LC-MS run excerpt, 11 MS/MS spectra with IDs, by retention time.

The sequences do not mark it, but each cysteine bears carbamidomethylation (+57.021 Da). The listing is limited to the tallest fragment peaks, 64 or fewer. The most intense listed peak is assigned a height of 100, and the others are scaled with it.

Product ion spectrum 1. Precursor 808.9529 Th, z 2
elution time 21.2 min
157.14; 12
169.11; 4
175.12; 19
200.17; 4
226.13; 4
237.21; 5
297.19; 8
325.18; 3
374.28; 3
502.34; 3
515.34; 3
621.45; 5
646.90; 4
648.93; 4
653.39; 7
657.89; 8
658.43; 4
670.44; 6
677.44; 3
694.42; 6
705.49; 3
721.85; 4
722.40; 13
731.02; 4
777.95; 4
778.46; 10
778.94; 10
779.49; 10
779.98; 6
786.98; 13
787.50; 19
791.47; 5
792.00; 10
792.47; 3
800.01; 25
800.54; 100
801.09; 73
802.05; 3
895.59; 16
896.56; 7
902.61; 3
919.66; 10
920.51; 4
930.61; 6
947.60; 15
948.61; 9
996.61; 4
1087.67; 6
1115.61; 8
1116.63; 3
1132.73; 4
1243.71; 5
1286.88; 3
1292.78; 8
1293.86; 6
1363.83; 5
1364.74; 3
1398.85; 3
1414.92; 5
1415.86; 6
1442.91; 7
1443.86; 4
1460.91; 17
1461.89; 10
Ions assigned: 175.12 = y1, 374.28 = y3, 502.34 = y4, 670.44 = y6, 895.59 = y8, 996.61 = y9, 1292.78 = y12, 646.90 = y12(2+), 1363.83 = y13, 1460.91 = y14, 731.02 = y14(2+), 325.18 = b3, 621.45 = b6, 722.40 = b7, 947.60 = b9, 1115.61 = b11, 1243.71 = b12, 657.89 = b13(2+), 157.14 = y1-H2O, 653.39 = y6-NH3, 237.21 = b2-NH3, 705.49 = b7-NH3, 930.61 = b9-NH3, 297.19 = a3, 791.47 = a8, 919.66 = a9, 1087.67 = a11, 1286.88 = a13, 1414.92 = a14, 800.01 = precursor-H2O(2+), 896.56 = y8 M+1, 948.61 = b9 M+1, 1116.63 = b11 M+1, 1293.86 = y12 M+1, 1364.74 = y13 M+1, 1461.89 = y14 M+1
Best candidate: RPAPAQTPQPAKAQR
Conf.: 0.99
Alternatives: -
Source protein: Nucleoplasmin-like domain-containing protein (CHLRE_12g551050v5, A0A2K3D658); Measured neutral mass: 1615.891 Da

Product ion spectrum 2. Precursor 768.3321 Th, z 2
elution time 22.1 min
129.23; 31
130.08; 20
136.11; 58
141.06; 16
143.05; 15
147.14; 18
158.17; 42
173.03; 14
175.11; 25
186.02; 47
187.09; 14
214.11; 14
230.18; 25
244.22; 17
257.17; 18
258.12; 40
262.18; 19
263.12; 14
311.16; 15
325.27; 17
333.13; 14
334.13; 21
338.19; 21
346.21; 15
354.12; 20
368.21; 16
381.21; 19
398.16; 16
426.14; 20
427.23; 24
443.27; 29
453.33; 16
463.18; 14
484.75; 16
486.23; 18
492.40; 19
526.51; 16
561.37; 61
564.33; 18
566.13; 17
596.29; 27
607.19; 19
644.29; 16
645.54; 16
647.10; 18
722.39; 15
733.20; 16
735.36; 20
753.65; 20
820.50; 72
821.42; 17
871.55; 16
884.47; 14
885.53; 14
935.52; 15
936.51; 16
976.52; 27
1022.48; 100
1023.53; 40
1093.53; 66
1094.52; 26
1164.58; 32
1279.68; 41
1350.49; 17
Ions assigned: 175.11 = y1, 262.18 = y2, 333.13 = y3, 561.37 = y5, 820.50 = y8, 935.52 = y9, 1022.48 = y10, 1093.53 = y11, 1164.58 = y12, 1279.68 = y13, 1350.49 = y14, 186.02 = b2, 257.17 = b3, 443.27 = b5, 244.22 = y2-H2O, 354.12 = b4-H2O, 426.14 = b5-NH3, 158.17 = a2, 486.23 = a6, 821.42 = y8 M+1, 1023.53 = y10 M+1, 1094.52 = y11 M+1
Best candidate: NAADAASDGSDVEASR
Conf.: 0.99
Alternatives: -
Source protein: PROP1-like PPR domain-containing protein (CHLRE_06g298300v5, A0A2K3DQS0); Measured neutral mass: 1534.650 Da

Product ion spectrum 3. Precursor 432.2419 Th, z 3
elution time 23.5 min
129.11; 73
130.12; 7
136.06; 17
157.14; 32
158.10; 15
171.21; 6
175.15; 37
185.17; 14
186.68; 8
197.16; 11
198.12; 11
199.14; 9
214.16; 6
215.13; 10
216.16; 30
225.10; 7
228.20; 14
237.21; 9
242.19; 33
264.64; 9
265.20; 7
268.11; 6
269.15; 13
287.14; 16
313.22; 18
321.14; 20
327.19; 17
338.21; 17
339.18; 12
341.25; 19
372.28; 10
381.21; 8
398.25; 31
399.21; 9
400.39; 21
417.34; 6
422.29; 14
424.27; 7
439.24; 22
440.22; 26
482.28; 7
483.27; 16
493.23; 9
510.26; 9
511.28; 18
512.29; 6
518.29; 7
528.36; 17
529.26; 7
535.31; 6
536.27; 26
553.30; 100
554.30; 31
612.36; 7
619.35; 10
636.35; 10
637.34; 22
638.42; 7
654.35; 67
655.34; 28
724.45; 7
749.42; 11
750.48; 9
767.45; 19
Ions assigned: 175.15 = y1, 338.21 = y2, 439.24 = y3, 553.30 = y4, 654.35 = y5, 767.45 = y6, 216.16 = b2, 287.14 = b3, 400.39 = b4, 528.36 = b5, 264.64 = b5(2+), 157.14 = y1-H2O, 535.31 = y4-H2O, 536.27 = y4-NH3, 637.34 = y5-NH3, 198.12 = b2-H2O, 269.15 = b3-H2O, 724.45 = b7-H2O, 321.14 = y2-NH3 or b6(2+), 136.06 = Imm-Y, 529.26 = b5 M+1, 554.30 = y4 M+1, 638.42 = y5-NH3 M+1, 655.34 = y5 M+1
Best candidate: SKAIQLTNTYR
Conf.: 0.99
Alternatives: -
Source protein: Small ribosomal subunit protein uS2c (rps2, A0A218N8X3); Measured neutral mass: 1293.704 Da

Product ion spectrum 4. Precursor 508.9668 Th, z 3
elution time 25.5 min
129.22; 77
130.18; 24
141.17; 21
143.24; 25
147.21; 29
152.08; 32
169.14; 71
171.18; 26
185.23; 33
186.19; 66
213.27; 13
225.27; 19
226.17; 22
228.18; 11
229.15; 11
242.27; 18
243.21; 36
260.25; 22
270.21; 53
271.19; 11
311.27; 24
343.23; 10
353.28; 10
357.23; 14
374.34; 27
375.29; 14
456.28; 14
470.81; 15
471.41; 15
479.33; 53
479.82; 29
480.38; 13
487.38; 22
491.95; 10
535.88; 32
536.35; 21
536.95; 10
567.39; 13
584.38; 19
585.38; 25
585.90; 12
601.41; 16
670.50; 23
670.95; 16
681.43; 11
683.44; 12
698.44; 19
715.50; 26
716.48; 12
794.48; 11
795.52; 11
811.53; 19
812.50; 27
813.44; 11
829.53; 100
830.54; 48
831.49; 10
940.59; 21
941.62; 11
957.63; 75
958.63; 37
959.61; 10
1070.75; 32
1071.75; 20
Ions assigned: 147.21 = y1, 260.25 = y2, 374.34 = y3, 487.38 = y4, 601.41 = y5, 715.50 = y6, 829.53 = y7, 957.63 = y8, 479.33 = y8(2+), 1070.75 = y9, 535.88 = y9(2+), 585.38 = y10(2+), 670.50 = y12(2+), 186.19 = b2, 243.21 = b3, 129.22 = y1-H2O, 242.27 = y2-H2O, 584.38 = y5-NH3, 698.44 = y6-NH3, 812.50 = y7-NH3, 940.59 = y8-NH3, 169.14 = b2-NH3, 225.27 = b3-H2O, 226.17 = b3-NH3, 567.39 = b11-H2O(2+), 716.48 = y6 M+1, 813.44 = y7-NH3 M+1, 830.54 = y7 M+1, 941.62 = y8-NH3 M+1, 958.63 = y8 M+1, 1071.75 = y9 M+1
Best candidate: GQGLVIKNNNLNLK
Conf.: 0.99
Alternatives: -
Source protein: Small ribosomal subunit protein uS2c (rps2, A0A218N8X3); Measured neutral mass: 1523.879 Da

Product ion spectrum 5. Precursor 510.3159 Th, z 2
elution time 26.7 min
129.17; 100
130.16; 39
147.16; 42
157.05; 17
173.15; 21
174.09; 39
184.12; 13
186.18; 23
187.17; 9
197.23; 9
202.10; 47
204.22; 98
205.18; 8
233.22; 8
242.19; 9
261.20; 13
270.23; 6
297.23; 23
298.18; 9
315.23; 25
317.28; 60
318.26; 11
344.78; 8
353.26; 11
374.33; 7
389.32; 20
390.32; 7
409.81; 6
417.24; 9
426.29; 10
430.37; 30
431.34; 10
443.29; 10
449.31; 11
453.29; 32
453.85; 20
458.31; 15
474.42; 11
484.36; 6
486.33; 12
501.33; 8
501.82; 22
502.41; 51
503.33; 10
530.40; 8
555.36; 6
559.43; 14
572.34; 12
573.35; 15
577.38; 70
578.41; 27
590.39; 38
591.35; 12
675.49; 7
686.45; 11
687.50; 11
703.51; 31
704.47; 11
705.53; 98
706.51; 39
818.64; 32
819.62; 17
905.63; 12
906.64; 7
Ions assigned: 147.16 = y1, 204.22 = y2, 317.28 = y3, 430.37 = y4, 577.38 = y5, 705.53 = y6, 353.26 = y6(2+), 818.64 = y7, 409.81 = y7(2+), 905.63 = y8, 453.29 = y8(2+), 202.10 = b2, 315.23 = b3, 443.29 = b4, 590.39 = b5, 703.51 = b6, 129.17 = y1-H2O, 186.18 = y2-H2O, 184.12 = b2-H2O, 297.23 = b3-H2O, 426.29 = b4-NH3, 572.34 = b5-H2O, 573.35 = b5-NH3, 686.45 = b6-NH3, 174.09 = a2, 675.49 = a6, 501.33 = precursor-H2O(2+), 431.34 = y4 M+1, 578.41 = y5 M+1, 591.35 = b5 M+1, 704.47 = b6 M+1, 706.51 = y6 M+1, 819.62 = y7 M+1, 906.64 = y8 M+1
Best candidate: NSIKFILGK
Conf.: 0.99
Alternatives: -
Measured neutral mass: 1018.617 Da

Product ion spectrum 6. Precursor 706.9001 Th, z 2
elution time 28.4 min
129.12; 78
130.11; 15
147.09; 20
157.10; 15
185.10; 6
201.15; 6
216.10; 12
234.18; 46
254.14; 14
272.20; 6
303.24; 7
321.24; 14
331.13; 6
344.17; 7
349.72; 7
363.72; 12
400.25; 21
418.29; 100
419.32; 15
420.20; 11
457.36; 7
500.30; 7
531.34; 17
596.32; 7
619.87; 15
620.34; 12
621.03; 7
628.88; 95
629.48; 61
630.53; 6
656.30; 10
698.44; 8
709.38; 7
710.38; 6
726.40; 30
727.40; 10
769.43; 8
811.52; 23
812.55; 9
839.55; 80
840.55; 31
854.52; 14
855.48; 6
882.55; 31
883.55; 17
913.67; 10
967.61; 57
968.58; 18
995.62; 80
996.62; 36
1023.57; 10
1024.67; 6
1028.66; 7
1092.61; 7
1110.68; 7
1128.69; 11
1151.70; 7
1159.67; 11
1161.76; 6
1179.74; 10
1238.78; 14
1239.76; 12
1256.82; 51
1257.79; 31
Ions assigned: 147.09 = y1, 234.18 = y2, 321.24 = y3, 418.29 = y4, 531.34 = y5, 913.67 = y8, 457.36 = y8(2+), 1028.66 = y9, 1159.67 = y10, 1256.82 = y11, 628.88 = y11(2+), 157.10 = b2, 254.14 = b3, 500.30 = b5, 656.30 = b6, 769.43 = b7, 882.55 = b8, 995.62 = b9, 1092.61 = b10, 1179.74 = b11, 216.10 = y2-H2O, 303.24 = y3-H2O, 400.25 = y4-H2O, 619.87 = y11-H2O(2+), 1161.76 = b11-H2O, 129.12 = a2, 854.52 = a8, 1151.70 = a11, 1238.78 = y11-H2O or a12, 419.32 = y4 M+1, 883.55 = b8 M+1, 996.62 = b9 M+1, 1257.79 = y11 M+1
Best candidate: GVPMDRLLLPSSK
Conf.: 0.99
Alternatives: -
Measured neutral mass: 1411.786 Da

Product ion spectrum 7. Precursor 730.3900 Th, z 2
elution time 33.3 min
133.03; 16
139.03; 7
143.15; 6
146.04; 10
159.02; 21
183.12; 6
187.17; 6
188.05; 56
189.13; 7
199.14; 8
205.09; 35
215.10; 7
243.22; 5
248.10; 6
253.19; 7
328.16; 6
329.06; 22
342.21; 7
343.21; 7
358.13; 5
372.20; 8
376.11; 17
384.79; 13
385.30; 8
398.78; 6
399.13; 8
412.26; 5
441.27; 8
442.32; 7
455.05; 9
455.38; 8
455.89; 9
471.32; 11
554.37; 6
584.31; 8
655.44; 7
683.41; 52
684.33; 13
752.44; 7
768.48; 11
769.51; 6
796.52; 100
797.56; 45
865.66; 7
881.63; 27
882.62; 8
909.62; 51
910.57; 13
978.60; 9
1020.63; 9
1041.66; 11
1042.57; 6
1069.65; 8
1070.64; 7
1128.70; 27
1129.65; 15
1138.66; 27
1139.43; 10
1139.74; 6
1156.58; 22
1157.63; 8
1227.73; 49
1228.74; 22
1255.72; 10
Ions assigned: 205.09 = y1, 1020.63 = y9, 554.37 = b6, 683.41 = b7, 342.21 = b7(2+), 796.52 = b8, 398.78 = b8(2+), 909.62 = b9, 455.38 = b9(2+), 1069.65 = b10, 1156.58 = b11, 1255.72 = b12, 187.17 = y1-H2O, 253.19 = b2-NH3, 1138.66 = b11-H2O, 412.26 = a4, 655.44 = a7, 768.48 = a8, 881.63 = a9, 1041.66 = a10, 1227.73 = a12, 159.02 = Imm-W, 684.33 = b7 M+1, 797.56 = b8 M+1, 910.57 = b9 M+1, 1070.64 = b10 M+1, 1157.63 = b11 M+1
Best candidate: LRGIGGELLCSVW
Conf.: 0.99
Alternatives: -
Source protein: Small ribosomal subunit protein uS8c (rps8, P59775); Measured neutral mass: 1458.765 Da

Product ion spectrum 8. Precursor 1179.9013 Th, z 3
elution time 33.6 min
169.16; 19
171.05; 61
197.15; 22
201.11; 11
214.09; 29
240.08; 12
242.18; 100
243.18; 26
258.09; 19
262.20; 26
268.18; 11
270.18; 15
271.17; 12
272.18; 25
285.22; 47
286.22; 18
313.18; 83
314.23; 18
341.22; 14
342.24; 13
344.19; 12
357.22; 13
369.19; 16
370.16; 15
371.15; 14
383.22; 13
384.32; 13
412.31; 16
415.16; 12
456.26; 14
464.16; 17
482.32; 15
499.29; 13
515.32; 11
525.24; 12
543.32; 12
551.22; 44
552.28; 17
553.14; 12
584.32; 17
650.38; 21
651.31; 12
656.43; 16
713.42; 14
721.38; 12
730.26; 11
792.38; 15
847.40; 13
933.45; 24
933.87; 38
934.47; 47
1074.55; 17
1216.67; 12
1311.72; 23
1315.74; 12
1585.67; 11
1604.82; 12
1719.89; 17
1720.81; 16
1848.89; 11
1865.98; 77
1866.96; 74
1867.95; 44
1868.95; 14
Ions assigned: 262.20 = y2, 464.16 = y4, 551.22 = y5, 650.38 = y6, 721.38 = y7, 792.38 = y8, 1865.98 = y18, 933.87 = y18(2+), 1719.89 = y34(2+), 171.05 = b2, 242.18 = b3, 313.18 = b4, 412.31 = b5, 584.32 = b7, 1848.89 = y18-NH3, 285.22 = a4, 384.32 = a5, 656.43 = y12(2+) or b14(2+), 1311.72 = b14 or y12, 552.28 = y5 M+1, 1866.96 = y18 M+1
Best candidate: VAAAVGDLEGAELDDFVPALASDRYAEAAVSSDDK
Conf.: 0.90
Alternatives: -
Source protein: 30S ribosomal protein 3, chloroplastic (CHLRE_02g083950v5, A8I8A3); Measured neutral mass: 3536.682 Da

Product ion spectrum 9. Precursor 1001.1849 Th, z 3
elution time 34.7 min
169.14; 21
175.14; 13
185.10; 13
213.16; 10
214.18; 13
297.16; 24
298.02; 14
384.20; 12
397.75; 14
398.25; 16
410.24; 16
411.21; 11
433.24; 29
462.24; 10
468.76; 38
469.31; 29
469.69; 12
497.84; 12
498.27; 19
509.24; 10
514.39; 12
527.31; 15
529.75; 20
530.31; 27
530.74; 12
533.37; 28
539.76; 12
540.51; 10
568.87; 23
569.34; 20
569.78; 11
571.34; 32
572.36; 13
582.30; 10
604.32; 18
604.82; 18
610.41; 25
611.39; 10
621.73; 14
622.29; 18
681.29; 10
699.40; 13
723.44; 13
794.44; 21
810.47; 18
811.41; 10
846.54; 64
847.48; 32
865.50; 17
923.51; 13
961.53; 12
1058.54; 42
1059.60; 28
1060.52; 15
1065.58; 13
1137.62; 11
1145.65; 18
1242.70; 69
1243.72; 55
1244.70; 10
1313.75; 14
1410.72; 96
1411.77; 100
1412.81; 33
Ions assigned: 175.14 = y1, 514.39 = y4, 571.34 = y5, 699.40 = y6, 846.54 = y7, 961.53 = y8, 1058.54 = y9, 529.75 = y9(2+), 1145.65 = y10, 1242.70 = y11, 1313.75 = y12, 1410.72 = y13, 610.41 = b6, 810.47 = b8, 923.51 = b9, 1065.58 = b11, 723.44 = b17-H2O(2+), 469.31 = a5, 572.36 = y5 M+1, 611.39 = b6 M+1, 811.41 = b8 M+1, 847.48 = y7 M+1, 1059.60 = y9 M+1, 1243.72 = y11 M+1, 1411.77 = y13 M+1
Best candidate: LSPAQIEAIAAAAAAGGGAPAPSPDFQGPLER
Conf.: 0.99
Alternatives: -
Source protein: Uncharacterized protein (CHLRE_14g618860v5, A0A2K3CXU2); Measured neutral mass: 3000.533 Da

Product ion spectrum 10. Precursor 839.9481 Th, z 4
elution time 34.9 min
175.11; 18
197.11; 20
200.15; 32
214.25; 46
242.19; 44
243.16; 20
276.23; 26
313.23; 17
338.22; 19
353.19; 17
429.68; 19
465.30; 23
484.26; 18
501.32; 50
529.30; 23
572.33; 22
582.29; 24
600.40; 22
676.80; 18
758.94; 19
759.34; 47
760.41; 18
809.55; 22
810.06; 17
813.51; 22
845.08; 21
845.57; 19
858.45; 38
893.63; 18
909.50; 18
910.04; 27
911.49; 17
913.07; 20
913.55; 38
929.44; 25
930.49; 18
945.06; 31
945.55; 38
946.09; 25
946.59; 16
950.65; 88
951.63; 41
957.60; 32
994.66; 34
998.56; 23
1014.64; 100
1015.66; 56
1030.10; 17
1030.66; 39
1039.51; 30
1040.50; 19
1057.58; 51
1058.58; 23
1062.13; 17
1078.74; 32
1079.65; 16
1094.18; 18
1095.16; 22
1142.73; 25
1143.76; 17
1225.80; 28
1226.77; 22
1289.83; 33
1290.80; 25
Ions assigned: 175.11 = y1, 501.32 = y4, 957.60 = y8, 1014.64 = y9, 1142.73 = y10, 1289.83 = y11, 758.94 = y14(2+), 809.55 = y15(2+), 845.08 = y16(2+), 909.50 = y17(2+), 945.06 = y18(2+), 994.66 = y19(2+), 1030.10 = y20(2+), 1094.18 = y21(2+), 242.19 = b2, 484.26 = b4, 759.34 = b6, 858.45 = b7, 929.44 = b8, 1057.58 = b9, 338.22 = b3-NH3, 582.29 = b5-NH3, 911.49 = b8-H2O, 214.25 = a2, 1039.51 = b9-H2O or y29(3+), 760.41 = b6 M+1, 930.49 = b8 M+1, 1015.66 = y9 M+1, 1058.58 = b9 M+1, 1143.76 = y10 M+1, 1290.80 = y11 M+1
Best candidate: QLLEDCVAQIQAVAEATGAVFKGPVM(+15.99)LPTKR
Conf.: 0.98
Alternatives: -
Source protein: Small ribosomal subunit protein uS10 domain-containing protein (CHLRE_03g195650v5, A8IWQ1); Measured neutral mass: 3355.763 Da

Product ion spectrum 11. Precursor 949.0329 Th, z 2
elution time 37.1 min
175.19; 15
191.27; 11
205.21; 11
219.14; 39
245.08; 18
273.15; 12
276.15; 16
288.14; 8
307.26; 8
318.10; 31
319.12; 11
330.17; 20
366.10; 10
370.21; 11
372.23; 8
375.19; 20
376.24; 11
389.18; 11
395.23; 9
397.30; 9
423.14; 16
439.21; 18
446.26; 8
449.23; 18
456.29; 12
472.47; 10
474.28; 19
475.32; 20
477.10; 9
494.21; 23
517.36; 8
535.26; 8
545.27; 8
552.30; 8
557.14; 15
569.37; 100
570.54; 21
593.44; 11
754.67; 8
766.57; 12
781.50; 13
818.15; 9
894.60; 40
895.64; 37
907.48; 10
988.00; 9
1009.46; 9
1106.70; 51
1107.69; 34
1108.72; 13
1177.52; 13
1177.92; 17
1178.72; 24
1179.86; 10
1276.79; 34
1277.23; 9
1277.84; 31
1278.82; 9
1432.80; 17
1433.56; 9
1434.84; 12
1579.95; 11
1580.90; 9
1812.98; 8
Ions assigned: 175.19 = y1, 288.14 = y2, 456.29 = y4, 569.37 = y5, 781.50 = y7, 894.60 = y8, 1106.70 = y10, 1276.79 = y12, 1432.80 = y14, 1579.95 = y15, 219.14 = b2, 318.10 = b3, 552.30 = y5-NH3, 191.27 = a2, 593.44 = a6, 570.54 = y5 M+1, 1107.69 = y10 M+1, 1580.90 = y15 M+1
Best candidate: FAVFGVVAPDLPDLPALR
Conf.: 0.99
Alternatives: -
Source protein: Sulfatase N-terminal domain-containing protein (CHLRE_10g432600v5, A0A2K3D9Z1); Measured neutral mass: 1896.051 Da

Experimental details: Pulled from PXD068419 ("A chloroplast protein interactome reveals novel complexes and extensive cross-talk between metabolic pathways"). Species of origin: Chlamydomonas reinhardtii. Conditions of this sample: material: cells; genotype: expressing Venus-3xFLAG-tagged chloroplast protein; treatment: anti-FLAG affinity purification; medium: TP medium, air bubbling, 150 umol photons m-2 s-1 light; extract: FLAG pull-down eluate, in-gel tryptic digest. Digestion enzyme: trypsin. Measured on Orbitrap Fusion Lumos. Low-resolution MS/MS; allow 0.5 m/z on fragment masses.